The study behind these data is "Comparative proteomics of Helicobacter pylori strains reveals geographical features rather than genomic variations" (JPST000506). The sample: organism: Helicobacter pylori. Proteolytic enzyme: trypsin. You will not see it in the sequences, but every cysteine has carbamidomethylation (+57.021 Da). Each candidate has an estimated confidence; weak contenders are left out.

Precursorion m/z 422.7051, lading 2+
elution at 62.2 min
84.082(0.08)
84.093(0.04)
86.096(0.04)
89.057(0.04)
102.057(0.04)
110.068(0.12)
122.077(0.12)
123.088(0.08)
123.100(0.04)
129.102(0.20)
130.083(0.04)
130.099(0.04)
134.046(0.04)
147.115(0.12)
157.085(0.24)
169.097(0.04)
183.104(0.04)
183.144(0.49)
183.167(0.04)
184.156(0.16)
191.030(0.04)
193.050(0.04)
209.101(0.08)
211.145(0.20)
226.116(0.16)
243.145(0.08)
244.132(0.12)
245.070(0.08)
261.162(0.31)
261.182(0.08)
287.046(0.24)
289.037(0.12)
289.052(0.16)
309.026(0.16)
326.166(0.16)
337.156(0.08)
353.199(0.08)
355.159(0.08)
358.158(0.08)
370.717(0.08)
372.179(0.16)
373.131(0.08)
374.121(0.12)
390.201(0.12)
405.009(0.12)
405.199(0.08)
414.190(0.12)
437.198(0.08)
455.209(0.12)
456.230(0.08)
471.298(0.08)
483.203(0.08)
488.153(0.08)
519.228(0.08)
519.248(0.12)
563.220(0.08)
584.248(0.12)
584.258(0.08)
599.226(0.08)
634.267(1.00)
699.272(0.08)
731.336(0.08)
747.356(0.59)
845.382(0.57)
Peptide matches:
1) PIDEENK (prob. 0.99)
Modified residues: none
Elemental formula: C35H57N9O15
Theoretical neutral mass: 843.3974 Da
Precursor error: -2.1 ppm
Backbone bonds with an ion: 6 of 6
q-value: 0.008
From protein: Lon protease (lon, P55995)
Position in protein: 632-638
Protein's organism: Helicobacter pylori
Precursor neutral mass: 843.396 Da
Specificity: one end was not made by the enzyme
Stretches of unproven order: none
Annotation: 147.115 y1, 261.162 y2, 390.201 y3, 519.248 y4, 634.267 y5, 747.356 y6, 211.145 b2, 326.166 b3, 455.209 b4, 584.258 b5, 129.102 y1-H2O, 130.083 y1-NH3, 243.145 y2-H2O, 244.132 y2-NH3, 372.179 y3-H2O, 437.198 b4-H2O, 183.144 a2, 414.190 parent-NH3 2+, 358.158 int(IDE), 373.131 int(EEN), 374.121 int(DEE), 84.082 imm(K-NH3), 86.096 imm(L/I), 102.057 imm(E)